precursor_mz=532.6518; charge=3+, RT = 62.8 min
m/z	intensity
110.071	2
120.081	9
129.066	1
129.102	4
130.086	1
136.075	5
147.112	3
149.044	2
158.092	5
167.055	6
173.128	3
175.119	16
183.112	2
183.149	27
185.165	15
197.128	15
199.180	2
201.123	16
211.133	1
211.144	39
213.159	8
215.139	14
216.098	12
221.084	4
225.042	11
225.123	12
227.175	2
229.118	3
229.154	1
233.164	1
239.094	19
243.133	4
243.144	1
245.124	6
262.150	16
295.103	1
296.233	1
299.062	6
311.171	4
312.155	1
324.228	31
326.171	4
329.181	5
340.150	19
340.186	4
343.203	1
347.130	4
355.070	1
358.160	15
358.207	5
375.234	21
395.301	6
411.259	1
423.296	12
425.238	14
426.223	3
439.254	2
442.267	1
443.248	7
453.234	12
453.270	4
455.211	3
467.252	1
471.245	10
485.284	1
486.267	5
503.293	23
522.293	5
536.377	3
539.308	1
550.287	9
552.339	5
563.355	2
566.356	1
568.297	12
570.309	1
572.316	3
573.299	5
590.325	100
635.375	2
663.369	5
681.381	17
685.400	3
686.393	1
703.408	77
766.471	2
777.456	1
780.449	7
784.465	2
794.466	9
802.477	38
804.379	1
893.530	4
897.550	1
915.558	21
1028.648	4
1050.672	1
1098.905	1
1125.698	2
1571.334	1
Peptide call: ELDIPLLVLSQLSR
Estimated probability: 0.99
Competing matches: none
Mods: none | Monoisotopic mass: 1594.9294 Da | Precursor error: +2.6 ppm | Explained intensity: 80% | Cleavages seen: 12 of 13 | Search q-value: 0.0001 | From protein: Replicative DNA helicase (dnaB, B5Y879) | Residues: 349-362 | Species: Coprothermobacter proteolyticus | Precursor neutral mass: 1594.934 Da | Order not shown by the fragments: E1-L2
Identified fragments: 590.325 (y5), 703.408 (y6), 211.144 (int. IP), 802.477 (y7), 324.228 (int. IPL), 183.149 (int. IP-28), 503.293 (y4), 375.234 (y3), 915.558 (y8), 340.150 (b3-18), 681.381 (b6), 201.123 (int. LS), 175.119 (y1), 262.150 (y2), 358.160 (b3), 185.165 (int. LV-28), 215.139 (a2), 216.098 (int. SQ), 225.123 (b2-18), 453.234 (b4-18), 568.297 (b5), 423.296 (int. PLLV), 471.245 (b4), 794.466 (b7), 550.287 (b5-18), 213.159 (int. LV), 443.248 (a4), 245.124 (y2-17), 663.369 (b6-18), 329.181 (int. LSQ), 573.299 (y5-17), 358.207 (y3-17), 158.092 (y1-17), 486.267 (y4-17), 1028.648 (y9), 243.133 (b2), 893.530 (b8), 311.171 (int. LSQ-18), 326.171 (int. DIP), 173.128 (int. LS-28), 572.316 (y5-18), 536.377 (int. PLLVL), 229.118 (int. LD), 685.400 (y6-18), 183.112 (int. LS-18), 227.175 (int. LL), 563.355 (y10^2), 766.471 (a7), 199.180 (int. LL-28), 784.465 (y7-18), 1125.698 (y10), 439.254 (int. LDIP), 897.550 (y8-18), 243.144 (y4-18^2), 343.203 (y6-18^2), 485.284 (y4-18), 442.267 (int. LSQL)

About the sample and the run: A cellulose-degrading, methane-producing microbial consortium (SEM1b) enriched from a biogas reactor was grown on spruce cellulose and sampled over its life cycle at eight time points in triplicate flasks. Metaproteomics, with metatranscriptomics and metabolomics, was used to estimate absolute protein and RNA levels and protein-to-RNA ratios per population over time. The sample: organism: SEM1b microbial consortium (Ruminiclostridium thermocellum, Coprothermobacter proteolyticus, Methanothermobacter thermautotrophicus and others); material: cells from culture; medium: spruce cellulose medium; time: 18 h. Enzymatic digestion was performed using trypsin. MS instrument: Q Exactive | fragmentation: HCD.